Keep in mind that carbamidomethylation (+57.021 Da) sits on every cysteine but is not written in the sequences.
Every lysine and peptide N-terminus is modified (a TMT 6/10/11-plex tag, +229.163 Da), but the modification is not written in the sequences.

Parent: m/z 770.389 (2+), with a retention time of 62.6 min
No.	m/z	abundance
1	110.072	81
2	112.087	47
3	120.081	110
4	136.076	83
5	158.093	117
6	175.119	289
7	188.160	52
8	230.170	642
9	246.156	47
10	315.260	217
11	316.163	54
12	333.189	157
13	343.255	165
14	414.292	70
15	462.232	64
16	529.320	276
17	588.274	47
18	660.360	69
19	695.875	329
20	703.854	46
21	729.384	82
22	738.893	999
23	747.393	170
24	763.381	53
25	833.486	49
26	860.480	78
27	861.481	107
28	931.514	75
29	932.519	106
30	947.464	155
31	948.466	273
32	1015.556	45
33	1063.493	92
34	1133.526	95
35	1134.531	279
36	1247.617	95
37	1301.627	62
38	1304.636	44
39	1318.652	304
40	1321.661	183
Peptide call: IADMSLAM(ox)ESAR - 99%
Modifications: oxidation on M8
Calculated mass: 1538.7636 Da
Intensity explained: 45%
Cleavages seen: 11 of 11
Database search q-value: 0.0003
Source protein: Short-chain specific acyl-CoA dehydrogenase, mitochondrial (Arc42, Q9VDT1)
Position in protein: 307-318
Precursor neutral mass: 1538.763 Da
Residues whose order the peaks leave open: none
Explained peaks: 112.087 [Imm-R-NH3], 158.093 [y1-NH3+], 175.119 [y1+], 230.170 [whole tag], 246.156 [y2+], 315.260 [a1+], 316.163 [y3-NH3+], 333.189 [y3+], 343.255 [b1+], 414.292 [b2+], 462.232 [y4+], 529.320 [b3+], 660.360 [b4+], 729.384 [b5-H2O+], 747.393 [b5+], 860.480 [b6+], 931.514 [b7+], 947.464 [y9-CH4SO+], 1133.526 [y11-CH4SO+]

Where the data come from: The sample was sourced from Drosophila melanogaster. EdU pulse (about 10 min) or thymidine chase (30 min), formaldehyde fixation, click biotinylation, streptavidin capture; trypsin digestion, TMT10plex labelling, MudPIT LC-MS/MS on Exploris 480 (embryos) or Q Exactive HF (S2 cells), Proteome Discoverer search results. Sample conditions: extract: iPOND streptavidin pull-down of EdU-labelled nascent chromatin; multiplexed conditions: EdU pulse and thymidine chase replicates. The digest was prepared with trypsin. Fragmentation | HCD.